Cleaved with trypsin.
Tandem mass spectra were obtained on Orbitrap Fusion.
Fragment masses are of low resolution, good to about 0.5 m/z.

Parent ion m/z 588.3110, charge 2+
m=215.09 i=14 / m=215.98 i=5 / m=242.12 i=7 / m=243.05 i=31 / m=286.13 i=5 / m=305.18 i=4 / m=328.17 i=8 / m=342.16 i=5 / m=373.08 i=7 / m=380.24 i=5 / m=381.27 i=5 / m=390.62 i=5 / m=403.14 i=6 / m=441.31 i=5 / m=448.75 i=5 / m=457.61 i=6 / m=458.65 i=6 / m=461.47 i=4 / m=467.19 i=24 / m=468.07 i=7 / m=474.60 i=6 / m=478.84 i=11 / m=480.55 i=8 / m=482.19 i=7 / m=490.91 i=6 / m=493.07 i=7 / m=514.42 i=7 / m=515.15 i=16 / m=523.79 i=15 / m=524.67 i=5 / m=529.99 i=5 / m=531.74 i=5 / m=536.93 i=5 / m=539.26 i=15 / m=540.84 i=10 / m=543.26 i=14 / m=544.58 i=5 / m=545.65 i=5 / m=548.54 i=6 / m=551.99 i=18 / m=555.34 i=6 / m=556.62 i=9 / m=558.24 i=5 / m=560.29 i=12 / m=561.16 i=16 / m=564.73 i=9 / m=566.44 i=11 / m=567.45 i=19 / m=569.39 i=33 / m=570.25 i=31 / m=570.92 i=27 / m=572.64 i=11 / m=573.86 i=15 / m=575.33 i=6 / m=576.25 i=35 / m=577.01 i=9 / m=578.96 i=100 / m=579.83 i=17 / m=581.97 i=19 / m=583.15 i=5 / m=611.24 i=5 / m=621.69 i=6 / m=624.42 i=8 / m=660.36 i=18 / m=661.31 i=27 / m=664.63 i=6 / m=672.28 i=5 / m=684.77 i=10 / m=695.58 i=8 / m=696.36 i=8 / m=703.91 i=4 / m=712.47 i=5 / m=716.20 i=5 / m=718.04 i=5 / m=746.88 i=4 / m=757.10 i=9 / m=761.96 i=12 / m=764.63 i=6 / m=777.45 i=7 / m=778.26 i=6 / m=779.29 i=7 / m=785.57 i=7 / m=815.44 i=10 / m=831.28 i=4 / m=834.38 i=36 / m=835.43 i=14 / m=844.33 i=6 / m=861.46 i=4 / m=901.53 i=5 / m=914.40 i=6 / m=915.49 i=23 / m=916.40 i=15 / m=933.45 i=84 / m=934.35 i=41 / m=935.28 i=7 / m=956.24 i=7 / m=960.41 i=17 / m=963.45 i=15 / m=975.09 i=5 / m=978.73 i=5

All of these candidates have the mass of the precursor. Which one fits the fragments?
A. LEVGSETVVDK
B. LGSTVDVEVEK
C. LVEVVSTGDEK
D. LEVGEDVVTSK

A
Series b and y, matched ions: 11 for A, 4 for B, 7 for C and 7 for D.

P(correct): 99%
Ions assigned:
a2 215.09
b2 243.05
b3 342.16
y9^2+ 467.19
y5-H2O 543.26
y5 561.16
prec-H2O^2+ 578.96
y6-H2O 672.28
b7 716.20
y7 777.45
b8 815.44
y8 834.38
y8 isotope 835.43
b9 914.40
y9-H2O 915.49
y9-H2O isotope 916.40
y9 933.45
y9 isotope 934.35